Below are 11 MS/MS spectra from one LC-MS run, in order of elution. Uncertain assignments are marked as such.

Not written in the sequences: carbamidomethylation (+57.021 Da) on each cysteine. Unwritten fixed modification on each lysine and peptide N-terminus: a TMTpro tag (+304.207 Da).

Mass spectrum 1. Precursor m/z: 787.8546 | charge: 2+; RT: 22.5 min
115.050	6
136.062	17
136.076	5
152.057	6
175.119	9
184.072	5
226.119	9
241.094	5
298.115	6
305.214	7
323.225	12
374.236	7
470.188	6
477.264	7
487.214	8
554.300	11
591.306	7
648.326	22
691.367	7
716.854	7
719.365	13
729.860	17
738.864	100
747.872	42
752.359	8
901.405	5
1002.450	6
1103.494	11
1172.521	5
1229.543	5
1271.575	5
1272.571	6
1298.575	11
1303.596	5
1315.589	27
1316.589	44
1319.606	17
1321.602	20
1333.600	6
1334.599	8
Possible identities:
#1 S(+79.97)TTSSTSSGGYR: probable
Share of listed intensity explained: 27% | Termini: one end was not made by the enzyme | Order not shown by the fragments: S4-Y11
Fragment annotation:
115.050	6	unassigned
136.062	17	unassigned
136.076	5	immonium Y
152.057	6	unassigned
175.119	9	y1+
184.072	5	unassigned
226.119	9	unassigned
241.094	5	unassigned
298.115	6	unassigned
305.214	7	whole tag
323.225	12	unassigned
374.236	7	unassigned
470.188	6	unassigned
477.264	7	unassigned
487.214	8	unassigned
554.300	11	unassigned
591.306	7	unassigned
648.326	22	unassigned
691.367	7	unassigned
716.854	7	unassigned
719.365	13	unassigned
729.860	17	unassigned
738.864	100	prec-H3PO4++
747.872	42	unassigned
752.359	8	unassigned
901.405	5	y9+
1002.450	6	y10+
1103.494	11	y11+
1172.521	5	unassigned
1229.543	5	unassigned
1271.575	5	unassigned
1272.571	6	unassigned
1298.575	11	unassigned
1303.596	5	unassigned
1315.589	27	unassigned
1316.589	44	unassigned
1319.606	17	unassigned
1321.602	20	unassigned
1333.600	6	unassigned
1334.599	8	unassigned

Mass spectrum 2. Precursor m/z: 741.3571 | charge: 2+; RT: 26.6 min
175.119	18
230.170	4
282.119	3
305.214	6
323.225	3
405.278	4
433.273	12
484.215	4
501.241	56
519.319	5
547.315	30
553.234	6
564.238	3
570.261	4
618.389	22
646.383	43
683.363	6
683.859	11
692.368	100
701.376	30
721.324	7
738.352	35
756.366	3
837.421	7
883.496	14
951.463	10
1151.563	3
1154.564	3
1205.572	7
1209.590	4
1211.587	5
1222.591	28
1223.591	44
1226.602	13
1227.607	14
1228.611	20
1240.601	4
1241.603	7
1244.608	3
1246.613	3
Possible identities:
#1 QNVPAS(+79.97)PGGDR: confident
Share of listed intensity explained: 61% | Termini: one end was not made by the enzyme | Order not shown by the fragments: P4-S6, P7-D10
Fragment annotation:
175.119	18	y1+
230.170	4	unassigned
282.119	3	unassigned
305.214	6	whole tag
323.225	3	unassigned
405.278	4	a1+
433.273	12	b1+
484.215	4	y5-NH3+
501.241	56	y5+
519.319	5	a2+
547.315	30	b2+
553.234	6	unassigned
564.238	3	unassigned
570.261	4	y6-H3PO4+
618.389	22	a3+
646.383	43	b3+
683.363	6	unassigned
683.859	11	unassigned
692.368	100	prec-H3PO4++
701.376	30	unassigned
721.324	7	unassigned
738.352	35	y8-H3PO4+
756.366	3	unassigned
837.421	7	y9-H3PO4+
883.496	14	b6-H3PO4+
951.463	10	y10-H3PO4+
1151.563	3	unassigned
1154.564	3	unassigned
1205.572	7	unassigned
1209.590	4	unassigned
1211.587	5	unassigned
1222.591	28	unassigned
1223.591	44	unassigned
1226.602	13	unassigned
1227.607	14	unassigned
1228.611	20	unassigned
1240.601	4	unassigned
1241.603	7	unassigned
1244.608	3	unassigned
1246.613	3	unassigned

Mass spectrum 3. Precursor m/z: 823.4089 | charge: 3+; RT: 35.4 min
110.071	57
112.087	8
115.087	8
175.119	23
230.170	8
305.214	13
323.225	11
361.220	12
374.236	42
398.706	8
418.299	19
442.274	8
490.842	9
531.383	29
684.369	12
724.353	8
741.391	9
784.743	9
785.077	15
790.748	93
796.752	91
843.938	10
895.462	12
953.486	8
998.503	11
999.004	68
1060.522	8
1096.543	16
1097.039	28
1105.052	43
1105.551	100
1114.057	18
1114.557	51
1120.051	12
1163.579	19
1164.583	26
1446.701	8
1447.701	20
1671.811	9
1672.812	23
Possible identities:
#1 S(+79.97)PARPQPGEGPGGPGGPPEVSR at M+1: probable
Share of listed intensity explained: 29% | Order not shown by the fragments: P2-R4, P5-Q6, P7-E9, G10-G13, P14-G15, P17-E19, V20-S21
Fragment annotation:
110.071	57	unassigned
112.087	8	immonium R-NH3
115.087	8	unassigned
175.119	23	y1+
230.170	8	unassigned
305.214	13	whole tag
323.225	11	unassigned
361.220	12	y3+
374.236	42	unassigned
398.706	8	b4++
418.299	19	unassigned
442.274	8	unassigned
490.842	9	unassigned
531.383	29	unassigned
684.369	12	y6+
724.353	8	unassigned
741.391	9	y7+
784.743	9	unassigned
785.077	15	unassigned
790.748	93	unassigned
796.752	91	unassigned
843.938	10	unassigned
895.462	12	y9+
953.486	8	unassigned
998.503	11	y21++
999.004	68	y21++ iso1
1060.522	8	unassigned
1096.543	16	unassigned
1097.039	28	unassigned
1105.052	43	unassigned
1105.551	100	unassigned
1114.057	18	unassigned
1114.557	51	unassigned
1120.051	12	unassigned
1163.579	19	y13+
1164.583	26	y13+ iso1
1446.701	8	y16+
1447.701	20	y16+ iso1
1671.811	9	y18+
1672.812	23	y18+ iso1

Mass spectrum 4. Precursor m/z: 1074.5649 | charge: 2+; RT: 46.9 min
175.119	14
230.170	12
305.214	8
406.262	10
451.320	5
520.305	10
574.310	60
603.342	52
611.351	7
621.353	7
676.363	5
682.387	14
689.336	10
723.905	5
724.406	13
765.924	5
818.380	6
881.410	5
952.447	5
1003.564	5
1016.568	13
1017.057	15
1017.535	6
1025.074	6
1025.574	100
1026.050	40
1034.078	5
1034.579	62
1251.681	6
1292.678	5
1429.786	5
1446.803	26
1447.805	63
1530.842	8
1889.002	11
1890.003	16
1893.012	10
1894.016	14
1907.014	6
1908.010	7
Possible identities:
#1 TNT(+79.97)PVKEDWNVR at M+1: confident
Share of listed intensity explained: 57% | Order not shown by the fragments: P4-K6, W9-V11
Fragment annotation:
175.119	14	y1+
230.170	12	unassigned
305.214	8	whole tag
406.262	10	b1+
451.320	5	unassigned
520.305	10	b2+
574.310	60	y4+
603.342	52	b3-H3PO4+
611.351	7	unassigned
621.353	7	unassigned
676.363	5	unassigned
682.387	14	unassigned
689.336	10	y5+
723.905	5	y9++
724.406	13	y9++ iso1
765.924	5	unassigned
818.380	6	y6+
881.410	5	unassigned
952.447	5	unassigned
1003.564	5	unassigned
1016.568	13	unassigned
1017.057	15	unassigned
1017.535	6	unassigned
1025.074	6	prec-H3PO4++
1025.574	100	prec-H3PO4++ iso1
1026.050	40	unassigned
1034.078	5	unassigned
1034.579	62	unassigned
1251.681	6	unassigned
1292.678	5	unassigned
1429.786	5	y9-NH3+
1446.803	26	y9+
1447.805	63	y9+ iso1
1530.842	8	unassigned
1889.002	11	unassigned
1890.003	16	unassigned
1893.012	10	unassigned
1894.016	14	unassigned
1907.014	6	unassigned
1908.010	7	unassigned

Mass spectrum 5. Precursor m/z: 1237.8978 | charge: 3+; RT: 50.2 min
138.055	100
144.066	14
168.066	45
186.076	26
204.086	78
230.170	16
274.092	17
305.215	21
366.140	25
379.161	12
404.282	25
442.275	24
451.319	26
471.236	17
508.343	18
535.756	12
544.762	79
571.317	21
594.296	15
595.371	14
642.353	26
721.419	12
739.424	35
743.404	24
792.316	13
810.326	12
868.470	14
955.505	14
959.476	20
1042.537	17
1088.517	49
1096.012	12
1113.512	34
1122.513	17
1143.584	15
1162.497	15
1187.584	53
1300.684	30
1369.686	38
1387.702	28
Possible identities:
#1 HEATSEEVLSPPSDS(+79.97)GGPDGSFTSSEGSSGK at M+1: unlikely
#2 HEATSEEVLSPPS(+79.97)DSGGPDGSFTSSEGSSGK at M+1: unlikely
#3 HEATSEEVLSPPSDSGGPDGS(+79.97)FTSSEGSSGK at M+1: unlikely
#4 HEATSEEVLS(+79.97)PPSDSGGPDGSFTSSEGSSGK at M+1: unlikely
Fragment annotation for the leading candidate:
138.055	100	unassigned
144.066	14	unassigned
168.066	45	unassigned
186.076	26	unassigned
204.086	78	unassigned
230.170	16	unassigned
274.092	17	unassigned
305.215	21	whole tag
366.140	25	unassigned
379.161	12	unassigned
404.282	25	unassigned
442.275	24	b1+
451.319	26	y1+
471.236	17	b6-H2O++
508.343	18	y2+
535.756	12	b7-H2O++
544.762	79	b7++
571.317	21	b2+
594.296	15	b8++
595.371	14	y3+
642.353	26	b3+
721.419	12	y5-H2O+
739.424	35	y5+
743.404	24	b4+
792.316	13	unassigned
810.326	12	unassigned
868.470	14	y6+
955.505	14	y7+
959.476	20	b6+
1042.537	17	y8+
1088.517	49	b7+
1096.012	12	unassigned
1113.512	34	y21-H3PO4++
1122.513	17	unassigned
1143.584	15	y9+
1162.497	15	y21++
1187.584	53	b8+
1300.684	30	b9+
1369.686	38	b10-H2O+
1387.702	28	b10+

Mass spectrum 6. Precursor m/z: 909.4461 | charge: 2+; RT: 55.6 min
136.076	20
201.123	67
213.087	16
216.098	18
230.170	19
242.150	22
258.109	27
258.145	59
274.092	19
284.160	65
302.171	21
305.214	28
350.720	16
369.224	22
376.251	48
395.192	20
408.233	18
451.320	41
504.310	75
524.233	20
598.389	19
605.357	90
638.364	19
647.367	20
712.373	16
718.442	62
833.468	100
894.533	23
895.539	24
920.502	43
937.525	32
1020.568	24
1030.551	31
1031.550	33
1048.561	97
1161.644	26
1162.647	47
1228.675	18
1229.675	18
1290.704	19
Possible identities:
#1 AQTLDSQIQETS(+79.97)I: probable
#2 AQTLDSQIQET(+79.97)SI: unlikely
Share of listed intensity explained: 58% | Termini: one end was not made by the enzyme | Order not shown by the fragments: Q9-I13
Fragment annotation for the leading candidate:
136.076	20	unassigned
201.123	67	y2-H3PO4+
213.087	16	unassigned
216.098	18	int(SQ)
230.170	19	unassigned
242.150	22	int(QI)
258.109	27	int(QE)
258.145	59	unassigned
274.092	19	unassigned
284.160	65	unassigned
302.171	21	y3-H3PO4+
305.214	28	whole tag
350.720	16	unassigned
369.224	22	unassigned
376.251	48	b1+
395.192	20	unassigned
408.233	18	unassigned
451.320	41	unassigned
504.310	75	b2+
524.233	20	unassigned
598.389	19	unassigned
605.357	90	b3+
638.364	19	unassigned
647.367	20	unassigned
712.373	16	unassigned
718.442	62	b4+
833.468	100	b5+
894.533	23	unassigned
895.539	24	unassigned
920.502	43	b6+
937.525	32	unassigned
1020.568	24	a7+
1030.551	31	b7-H2O+
1031.550	33	b7-H2O+ iso1
1048.561	97	b7+
1161.644	26	b8+
1162.647	47	unassigned
1228.675	18	unassigned
1229.675	18	unassigned
1290.704	19	unassigned

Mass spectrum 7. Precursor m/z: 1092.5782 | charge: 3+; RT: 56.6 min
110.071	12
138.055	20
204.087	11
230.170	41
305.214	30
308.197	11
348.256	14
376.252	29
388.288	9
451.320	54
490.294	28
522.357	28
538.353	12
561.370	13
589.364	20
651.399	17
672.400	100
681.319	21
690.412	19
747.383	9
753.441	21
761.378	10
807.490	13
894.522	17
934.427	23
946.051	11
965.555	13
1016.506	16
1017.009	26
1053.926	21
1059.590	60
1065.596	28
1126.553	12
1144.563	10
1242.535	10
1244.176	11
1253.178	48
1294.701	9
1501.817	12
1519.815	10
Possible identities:
#1 ANVTPQS(+79.97)SSELRPTTTAALASGVEAK at M+1: unlikely
#2 ANVTPQSS(+79.97)SELRPTTTAALASGVEAK at M+1: unlikely
#3 ANVTPQSSS(+79.97)ELRPTTTAALASGVEAK at M+1: unlikely
#4 ANVT(+79.97)PQSSSELRPTTTAALASGVEAK at M+1: unlikely
Fragment annotation for the leading candidate:
110.071	12	unassigned
138.055	20	unassigned
204.087	11	unassigned
230.170	41	unassigned
305.214	30	whole tag
308.197	11	unassigned
348.256	14	a1+
376.252	29	b1+
388.288	9	unassigned
451.320	54	y1+
490.294	28	b2+
522.357	28	y2+
538.353	12	unassigned
561.370	13	a3+
589.364	20	b3+
651.399	17	y3+
672.400	100	b4-H2O+
681.319	21	unassigned
690.412	19	b4+
747.383	9	unassigned
753.441	21	unassigned
761.378	10	unassigned
807.490	13	y5+
894.522	17	y6+
934.427	23	unassigned
946.051	11	unassigned
965.555	13	y7+
1016.506	16	unassigned
1017.009	26	unassigned
1053.926	21	unassigned
1059.590	60	prec-H3PO4+++
1065.596	28	unassigned
1126.553	12	unassigned
1144.563	10	unassigned
1242.535	10	unassigned
1244.176	11	y22-H3PO4++
1253.178	48	unassigned
1294.701	9	y23-H3PO4++
1501.817	12	unassigned
1519.815	10	unassigned

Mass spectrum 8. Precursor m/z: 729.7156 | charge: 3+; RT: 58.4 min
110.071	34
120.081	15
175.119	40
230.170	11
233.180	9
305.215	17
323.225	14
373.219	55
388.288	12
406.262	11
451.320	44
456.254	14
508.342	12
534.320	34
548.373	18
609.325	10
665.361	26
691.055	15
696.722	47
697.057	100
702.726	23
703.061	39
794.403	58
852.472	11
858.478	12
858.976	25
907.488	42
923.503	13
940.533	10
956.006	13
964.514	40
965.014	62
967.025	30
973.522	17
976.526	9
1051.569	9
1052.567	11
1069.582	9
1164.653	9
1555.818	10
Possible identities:
#1 TQMELLQAGLSRT(+79.97)PTR at M+1: probable
Share of listed intensity explained: 50% | Order not shown by the fragments: L6-T13, P14-T15
Fragment annotation:
110.071	34	unassigned
120.081	15	unassigned
175.119	40	y1+
230.170	11	unassigned
233.180	9	unassigned
305.215	17	whole tag
323.225	14	unassigned
373.219	55	y3+
388.288	12	unassigned
406.262	11	b1+
451.320	44	unassigned
456.254	14	y4-H3PO4+
508.342	12	unassigned
534.320	34	b2+
548.373	18	unassigned
609.325	10	unassigned
665.361	26	b3+
691.055	15	unassigned
696.722	47	prec-H3PO4+++
697.057	100	prec-H3PO4+++ iso1
702.726	23	unassigned
703.061	39	unassigned
794.403	58	b4+
852.472	11	unassigned
858.478	12	b13-H3PO4++
858.976	25	b13-H3PO4++ iso1
907.488	42	b5+
923.503	13	unassigned
940.533	10	y9-H3PO4+
956.006	13	unassigned
964.514	40	unassigned
965.014	62	unassigned
967.025	30	unassigned
973.522	17	unassigned
976.526	9	unassigned
1051.569	9	unassigned
1052.567	11	unassigned
1069.582	9	unassigned
1164.653	9	unassigned
1555.818	10	unassigned

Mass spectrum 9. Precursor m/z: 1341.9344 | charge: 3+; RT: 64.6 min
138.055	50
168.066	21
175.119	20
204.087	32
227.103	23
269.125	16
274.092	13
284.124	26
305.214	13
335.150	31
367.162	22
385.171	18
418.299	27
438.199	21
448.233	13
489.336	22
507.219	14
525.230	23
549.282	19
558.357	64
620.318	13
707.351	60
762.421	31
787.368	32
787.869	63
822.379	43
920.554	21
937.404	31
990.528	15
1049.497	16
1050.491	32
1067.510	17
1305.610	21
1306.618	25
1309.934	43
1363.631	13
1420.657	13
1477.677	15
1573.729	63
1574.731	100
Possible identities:
#1 LAS(+79.97)PSGSTSSGLEVVAPEGTS(+79.97)APGGGPGTLDDSATICR at M+1: unlikely
#2 LAS(+79.97)PSGS(+79.97)TSSGLEVVAPEGTSAPGGGPGTLDDSATICR at M+1: unlikely
#3 LAS(+79.97)PS(+79.97)GSTSSGLEVVAPEGTSAPGGGPGTLDDSATICR at M+1: unlikely
#4 LAS(+79.97)PSGSTSSGLEVVAPEGT(+79.97)SAPGGGPGTLDDSATICR at M+1: unlikely
Fragment annotation for the leading candidate:
138.055	50	unassigned
168.066	21	unassigned
175.119	20	y1+
204.087	32	unassigned
227.103	23	int(PE)
269.125	16	int(PGGG)
274.092	13	unassigned
284.124	26	int(PEG)
305.214	13	whole tag
335.150	31	y2+
367.162	22	unassigned
385.171	18	int(PEGT)
418.299	27	b1+
438.199	21	unassigned
448.233	13	y3+
489.336	22	b2+
507.219	14	unassigned
525.230	23	unassigned
549.282	19	y4+
558.357	64	b3-H3PO4+
620.318	13	y5+
707.351	60	y6+
762.421	31	unassigned
787.368	32	y16++
787.869	63	y16++ iso1
822.379	43	y7+
920.554	21	unassigned
937.404	31	y8+
990.528	15	unassigned
1049.497	16	unassigned
1050.491	32	y9+
1067.510	17	b8-H2O+
1305.610	21	y12+
1306.618	25	y12+ iso1
1309.934	43	unassigned
1363.631	13	unassigned
1420.657	13	unassigned
1477.677	15	unassigned
1573.729	63	y16+
1574.731	100	y16+ iso1

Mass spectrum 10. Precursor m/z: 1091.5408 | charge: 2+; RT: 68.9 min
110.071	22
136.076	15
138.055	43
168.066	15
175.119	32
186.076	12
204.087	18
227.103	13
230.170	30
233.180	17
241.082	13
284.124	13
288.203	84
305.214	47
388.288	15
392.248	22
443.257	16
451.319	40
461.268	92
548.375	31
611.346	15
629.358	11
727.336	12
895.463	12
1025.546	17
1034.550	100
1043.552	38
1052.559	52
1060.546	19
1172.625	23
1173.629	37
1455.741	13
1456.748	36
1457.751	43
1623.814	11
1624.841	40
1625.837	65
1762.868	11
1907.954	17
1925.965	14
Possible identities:
#1 SS(+79.97)PAPADIAQTVQEDLR: probable
Share of listed intensity explained: 30% | Termini: one end was not made by the enzyme | Order not shown by the fragments: S2-A4, P5-D7, I8-D15
Fragment annotation:
110.071	22	unassigned
136.076	15	unassigned
138.055	43	unassigned
168.066	15	unassigned
175.119	32	y1+
186.076	12	unassigned
204.087	18	unassigned
227.103	13	unassigned
230.170	30	unassigned
233.180	17	unassigned
241.082	13	unassigned
284.124	13	int(PAD)
288.203	84	y2+
305.214	47	whole tag
388.288	15	unassigned
392.248	22	b1+
443.257	16	unassigned
451.319	40	unassigned
461.268	92	b2-H3PO4+
548.375	31	unassigned
611.346	15	unassigned
629.358	11	b4-H3PO4+
727.336	12	b4+
895.463	12	unassigned
1025.546	17	unassigned
1034.550	100	unassigned
1043.552	38	unassigned
1052.559	52	unassigned
1060.546	19	unassigned
1172.625	23	y10+
1173.629	37	unassigned
1455.741	13	y13+
1456.748	36	unassigned
1457.751	43	unassigned
1623.814	11	unassigned
1624.841	40	unassigned
1625.837	65	unassigned
1762.868	11	unassigned
1907.954	17	unassigned
1925.965	14	unassigned

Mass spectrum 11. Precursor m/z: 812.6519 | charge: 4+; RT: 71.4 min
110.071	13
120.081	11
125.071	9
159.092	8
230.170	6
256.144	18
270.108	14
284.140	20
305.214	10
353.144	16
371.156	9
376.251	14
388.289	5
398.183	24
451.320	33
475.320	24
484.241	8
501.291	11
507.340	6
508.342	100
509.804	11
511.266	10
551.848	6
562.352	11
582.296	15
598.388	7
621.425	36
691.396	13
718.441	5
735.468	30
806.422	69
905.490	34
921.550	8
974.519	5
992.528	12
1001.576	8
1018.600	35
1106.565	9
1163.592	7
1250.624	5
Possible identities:
#1 AVSEDVSNGSSGS(+79.97)PSPGDTLPWNLGK at M+1: possible
#2 AVSEDVSNGSSGSPS(+79.97)PGDTLPWNLGK at M+1: possible
#3 AVSEDVSNGSS(+79.97)GSPSPGDTLPWNLGK at M+1: unlikely
Fragment annotation for the leading candidate:
110.071	13	unassigned
120.081	11	unassigned
125.071	9	unassigned
159.092	8	immonium W
230.170	6	unassigned
256.144	18	int(PW-CO)
270.108	14	int(PGD)
284.140	20	int(PW)
305.214	10	whole tag
353.144	16	unassigned
371.156	9	int(PGDT)
376.251	14	b1+
388.289	5	unassigned
398.183	24	int(PWN)
451.320	33	y1+
475.320	24	b2+
484.241	8	int(PGDTL)
501.291	11	y6-NH3++
507.340	6	unassigned
508.342	100	y2+
509.804	11	y6++
511.266	10	int(LPWN)
551.848	6	unassigned
562.352	11	b3+
582.296	15	unassigned
598.388	7	unassigned
621.425	36	y3+
691.396	13	b4+
718.441	5	y4-NH3+
735.468	30	y4+
806.422	69	b5+
905.490	34	b6+
921.550	8	y5+
974.519	5	b7-H2O+
992.528	12	b7+
1001.576	8	y6-NH3+
1018.600	35	y6+
1106.565	9	b8+
1163.592	7	b9+
1250.624	5	b10+

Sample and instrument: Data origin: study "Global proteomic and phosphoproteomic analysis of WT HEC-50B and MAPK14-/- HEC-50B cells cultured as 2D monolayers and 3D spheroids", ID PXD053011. This sample is of Homo sapiens origin. Protein digestion was performed with trypsin. The fragmentation method was HCD, and the measurements were made on Orbitrap Exploris 480.